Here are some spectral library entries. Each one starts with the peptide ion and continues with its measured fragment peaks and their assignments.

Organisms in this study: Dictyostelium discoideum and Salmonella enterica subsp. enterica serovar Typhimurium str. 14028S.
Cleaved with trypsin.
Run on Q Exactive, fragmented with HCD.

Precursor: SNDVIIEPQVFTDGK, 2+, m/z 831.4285
101.071 102 Q immonium
110.071 70
120.080 160 F immonium
129.102 182 y1-H2O
130.086 89 y1-NH3
136.075 223
147.112 171 y1
175.118 105
183.112 81
185.164 332
187.107 216 y2-NH3
187.143 494
201.122 183
202.081 199 b2
204.134 134 y2
213.159 193
215.103 147
215.138 561
218.149 99
226.118 141
229.117 480
243.132 200
289.186 118
300.080 108 b3-NH3
300.190 106
317.108 999 b3
325.184 117 int. PQV
328.185 761 int. DVI
342.199 74
371.155 130
388.181 171 a4
399.149 100 b4-NH3
403.229 317
416.175 422 b4
420.207 113 y4
430.191 76
457.227 92
465.195 71
516.311 168
529.259 152 b5
567.270 198 y5
626.310 79
663.378 165
666.340 80 y6
688.330 116 int. PQVFTD
772.415 282
773.430 123
774.404 103
784.346 80
791.441 116
798.928 103
891.452 602 y8
920.466 87
982.552 308
1002.479 109 y9-H2O
1020.499 227 y9
1034.507 89
1091.544 414
1097.557 76
1133.575 378 y10
1203.556 85
1220.586 352
1246.660 235 y11
1333.670 144
Match probability: 90%

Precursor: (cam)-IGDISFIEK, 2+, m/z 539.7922
101.060 23
102.055 23 E immonium
110.071 30
111.044 46
120.080 90 F immonium
127.122 18
129.054 56
129.101 72 y1-H2O
130.085 34 y1-NH3
136.075 103
143.117 999 a1
147.064 29
147.112 79 y1
157.132 38
159.090 53
169.132 29
175.118 34
183.111 34 int. IS-H2O
185.128 23
185.163 21
197.127 42
199.179 20
200.138 39 a2
201.122 45 int. IS
215.138 24 int. IE-CO
228.133 57 b2
229.117 22 int. DI
233.163 25
235.105 30 int. SF
240.133 24
243.132 24 int. IE
258.142 58 y2-H2O
263.138 16
276.153 65 y2
293.111 18
298.138 63
325.183 31
330.179 20 int. ISF-H2O
343.159 72 b3
348.189 34 int. ISF
355.159 18
373.169 22 int. GDIS
389.143 21
389.237 76 y3
400.228 17
445.203 25
477.232 20 int. SFIE
488.280 27
502.226 48
520.238 41
524.263 25
525.264 28 b5-H2O
536.304 46 y4
601.365 41
623.335 135 y5
633.319 26
720.379 40
730.406 25
736.420 84 y6
851.443 96 y7
893.467 40
908.466 261 y8
920.465 68
964.502 26
Match probability: 85%